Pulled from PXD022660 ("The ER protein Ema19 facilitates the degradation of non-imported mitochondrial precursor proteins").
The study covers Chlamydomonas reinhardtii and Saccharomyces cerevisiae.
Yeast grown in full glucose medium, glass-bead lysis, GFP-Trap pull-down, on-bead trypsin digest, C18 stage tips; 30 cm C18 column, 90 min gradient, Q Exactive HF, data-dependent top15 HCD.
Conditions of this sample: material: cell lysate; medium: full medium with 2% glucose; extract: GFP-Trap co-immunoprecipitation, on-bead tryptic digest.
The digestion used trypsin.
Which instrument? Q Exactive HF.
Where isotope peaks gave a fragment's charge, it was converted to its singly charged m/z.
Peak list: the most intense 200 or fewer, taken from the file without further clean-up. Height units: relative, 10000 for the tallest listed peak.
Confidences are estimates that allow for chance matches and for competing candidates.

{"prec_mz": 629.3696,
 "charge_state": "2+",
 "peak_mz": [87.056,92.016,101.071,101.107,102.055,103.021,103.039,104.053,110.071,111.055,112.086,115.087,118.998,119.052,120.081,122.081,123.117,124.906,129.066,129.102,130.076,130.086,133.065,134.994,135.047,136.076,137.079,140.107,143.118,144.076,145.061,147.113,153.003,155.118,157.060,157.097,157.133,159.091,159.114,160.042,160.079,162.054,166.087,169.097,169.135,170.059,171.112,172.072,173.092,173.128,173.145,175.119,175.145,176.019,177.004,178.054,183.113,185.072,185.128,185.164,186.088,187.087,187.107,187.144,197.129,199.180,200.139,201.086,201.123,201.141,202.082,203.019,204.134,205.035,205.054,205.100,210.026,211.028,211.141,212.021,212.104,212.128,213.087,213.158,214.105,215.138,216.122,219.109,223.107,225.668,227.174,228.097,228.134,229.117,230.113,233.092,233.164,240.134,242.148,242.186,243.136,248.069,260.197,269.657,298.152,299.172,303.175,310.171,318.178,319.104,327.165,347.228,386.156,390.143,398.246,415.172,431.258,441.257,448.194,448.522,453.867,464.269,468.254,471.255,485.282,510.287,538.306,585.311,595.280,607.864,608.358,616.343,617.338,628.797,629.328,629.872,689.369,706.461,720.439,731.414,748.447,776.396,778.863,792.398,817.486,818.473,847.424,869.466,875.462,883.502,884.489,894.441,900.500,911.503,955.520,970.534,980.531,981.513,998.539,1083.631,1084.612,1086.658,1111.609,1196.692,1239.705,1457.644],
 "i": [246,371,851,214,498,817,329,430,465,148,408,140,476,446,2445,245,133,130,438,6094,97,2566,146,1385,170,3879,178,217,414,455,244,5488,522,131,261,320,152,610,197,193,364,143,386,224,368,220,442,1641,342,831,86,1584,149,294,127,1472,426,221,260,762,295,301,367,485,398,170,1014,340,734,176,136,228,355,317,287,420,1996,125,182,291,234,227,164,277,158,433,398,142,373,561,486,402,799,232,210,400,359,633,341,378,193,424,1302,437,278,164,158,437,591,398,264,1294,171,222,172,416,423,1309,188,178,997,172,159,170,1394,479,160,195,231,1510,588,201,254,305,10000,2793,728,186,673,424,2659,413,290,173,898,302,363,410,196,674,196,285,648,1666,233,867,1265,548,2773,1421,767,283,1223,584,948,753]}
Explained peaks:
  147.113 y1+ +K
  260.197 y2+ +L
  347.228 y3+ +S
  510.287 y4+ +Y
  720.439 y6+ +PI
  817.486 y7+ +P
  1086.658 y9+ +IR
  172.072 b1+ +[Carbamyl]-Q
  441.257 b3+ +IR
  538.306 b4+ +P
  748.447 b6+ +PI
  911.503 b7+ +Y
  998.539 b8+ +S
  1111.609 b9+ +L
  129.102 y1-H2O+
  130.086 y1-NH3+
  242.186 y2-H2O+
  731.414 b6-NH3+
  980.531 b8-H2O+
  981.513 b8-NH3+
  144.076 a1+
  1083.631 a9+
  101.071 imm. Q
  101.107 imm. K
  112.086 imm. R-NH3
  136.076 imm. Y
  137.079 imm. Y isotope
Proposed sequence: [Carbamyl]-QIRPPIYSLK
Chance of being right: 0.85
Alternative assignments: anything else, 0.15
Chemical formula: C58H96N16O15; Calculated mass: 1256.7241 Da; Error: +0.4 ppm; Cleavages seen: 7 of 9; Residues the ladder does not order: I2-R3, P5-I6